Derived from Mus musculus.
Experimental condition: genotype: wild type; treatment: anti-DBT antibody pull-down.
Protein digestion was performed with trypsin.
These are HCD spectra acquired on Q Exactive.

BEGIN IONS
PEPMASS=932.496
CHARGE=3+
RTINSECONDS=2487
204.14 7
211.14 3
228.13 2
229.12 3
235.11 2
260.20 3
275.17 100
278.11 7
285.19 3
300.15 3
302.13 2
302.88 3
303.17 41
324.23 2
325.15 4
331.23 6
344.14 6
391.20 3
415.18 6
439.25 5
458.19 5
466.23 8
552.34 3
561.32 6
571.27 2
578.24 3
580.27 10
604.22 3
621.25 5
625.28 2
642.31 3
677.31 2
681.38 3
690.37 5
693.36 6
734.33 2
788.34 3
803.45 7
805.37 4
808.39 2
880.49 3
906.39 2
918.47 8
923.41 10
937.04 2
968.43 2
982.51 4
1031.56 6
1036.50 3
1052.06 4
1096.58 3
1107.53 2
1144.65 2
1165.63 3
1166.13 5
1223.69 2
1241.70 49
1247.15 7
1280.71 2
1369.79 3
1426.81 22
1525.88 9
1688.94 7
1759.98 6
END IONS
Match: [Delta:H(2)C(2)]-LYYNLDDIAYVGKPLIDIETEALK (strong, 85%)
Modifications: an acetaldehyde adduct on the N-terminus | Intensity explained: 88% | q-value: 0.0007 | From protein: Lipoamide acyltransferase component of branched-chain alpha-keto acid dehydrogenase complex, mitochondrial (Dbt, P53395) | Taxon: Mus musculus
Assignments:
- y2, 260.20
- y3, 331.23
- y5, 561.32
- y6, 690.37
- y7, 803.45
- y8, 918.47
- y9, 1031.56
- y10, 1144.65
- y11, 1241.70
- y12, 1369.79
- y13, 1426.81
- y14, 1525.88
- y15, 1688.94
- y16, 1759.98
- y16(2+), 880.49
- y17(2+), 937.04
- y19(2+), 1052.06
- y21(2+), 1165.63
- y22(2+), 1247.15
- b2, 303.17
- b3, 466.23
- b4, 580.27
- b5, 693.36
- b6, 808.39
- b7, 923.41
- b8, 1036.50
- b9, 1107.53
- y11-H2O, 1223.69
- b7-NH3, 906.39
- a2, 275.17
- internal PL, 211.14
- internal NL, 228.13
- internal LD, 229.12
- internal AY, 235.11
- internal YN, 278.11
- internal VGK, 285.19
- internal DIA, 300.15
- internal TEA, 302.13
- internal PLI, 324.23
- internal LDD, 344.14
- internal YNL, 391.20
- internal DDIA, 415.18
- internal PLID, 439.25
- internal NLDD, 458.19
- internal PLIDI, 552.34
- internal PLIDIE, 681.38
- y21(2+) iso1, 1166.13